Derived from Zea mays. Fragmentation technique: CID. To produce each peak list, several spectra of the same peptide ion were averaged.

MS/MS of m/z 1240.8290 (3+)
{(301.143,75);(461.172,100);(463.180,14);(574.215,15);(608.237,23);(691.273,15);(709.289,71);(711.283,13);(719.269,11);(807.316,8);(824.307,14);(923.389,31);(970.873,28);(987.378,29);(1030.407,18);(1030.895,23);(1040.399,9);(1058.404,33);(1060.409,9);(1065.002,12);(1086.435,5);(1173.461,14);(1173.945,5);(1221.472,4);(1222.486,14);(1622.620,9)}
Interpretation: SAC[+57.0215]PSAYSYAYDDATSTFTC[+57.0215]SGPSSYDVTFC[+57.0215]PAN
Assignment confidence: 90%
Calculated monoisotopic mass: 3719.4651 Da
Stretches of unproven order: S1-A6, Y7-S8, D12-S24, D27-V28, P32-N34
Explained peaks: 301.143 -> y3 | 461.172 -> y4 | 574.215 -> b6 | 608.237 -> y5 | 691.273 -> y6-18 | 709.289 -> y6 | 719.269 -> b7-18 | 824.307 -> b8 | 923.389 -> y8 | 987.378 -> b9 | 1030.407 -> a10 | 1040.399 -> b10-18 | 1058.404 -> b10 | 1086.435 -> y9 | 1173.461 -> y10 | 1221.472 -> b11